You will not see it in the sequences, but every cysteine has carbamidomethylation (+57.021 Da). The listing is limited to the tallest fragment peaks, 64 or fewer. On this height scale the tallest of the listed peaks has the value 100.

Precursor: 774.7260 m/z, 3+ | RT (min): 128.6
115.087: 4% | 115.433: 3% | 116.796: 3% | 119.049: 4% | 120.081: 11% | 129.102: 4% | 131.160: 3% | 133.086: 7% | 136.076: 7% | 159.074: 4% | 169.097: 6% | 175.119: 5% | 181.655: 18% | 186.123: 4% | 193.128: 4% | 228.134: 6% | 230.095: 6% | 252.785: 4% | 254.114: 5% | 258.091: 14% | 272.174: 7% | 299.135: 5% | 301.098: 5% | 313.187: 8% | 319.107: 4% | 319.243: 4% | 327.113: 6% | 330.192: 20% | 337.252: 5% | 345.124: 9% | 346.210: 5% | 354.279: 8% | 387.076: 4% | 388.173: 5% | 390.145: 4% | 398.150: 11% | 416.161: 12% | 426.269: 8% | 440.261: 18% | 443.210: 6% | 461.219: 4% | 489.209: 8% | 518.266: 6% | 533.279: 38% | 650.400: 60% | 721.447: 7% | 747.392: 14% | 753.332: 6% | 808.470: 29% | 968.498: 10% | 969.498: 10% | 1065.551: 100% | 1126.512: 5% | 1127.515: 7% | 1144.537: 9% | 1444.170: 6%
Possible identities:
1) GTCAVELNLDAIPCSAPLPAPR	99%
Molecular formula: C99H164N28O32S2 | Mass error: +2.3 ppm | Share of listed intensity explained: 65% | Cleavages seen: 12 of 21 | Source protein: Phenylalanine--tRNA ligase beta subunit (pheT, P9WFU1) | Protein positions: 714-735 | Precursor neutral mass: 2321.156 Da | Residues the ladder does not order: G1-T2, E6-A11, S15-A16, P17-L18, P19-A20
Ions assigned: b2 = 159.074 | AP internal = 169.097 | y1 = 175.119 | LN internal = 228.134 | PC-CO internal = 230.095 | PC internal = 258.091 | y2 = 272.174 | b3-H2O = 301.098 | b3 = 319.107 | PCS-H2O internal = 327.113 | PCS internal = 345.124 | b4 = 390.145 | PCSA internal = 416.161 | y4 = 440.261 | a5 = 461.219 | b5 = 489.209 | y10(2+) = 533.279 | y6 = 650.400 | y8 = 808.470 | y9 = 968.498 | y9 isotope = 969.498 | y10 = 1065.551 | b11-H2O = 1126.512 | b11-NH3 = 1127.515 | b11 = 1144.537

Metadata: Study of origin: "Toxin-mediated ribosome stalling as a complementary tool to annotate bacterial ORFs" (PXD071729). Species: Mycobacterium tuberculosis H37Rv. Protease used: trypsin. Spectra from Orbitrap Eclipse.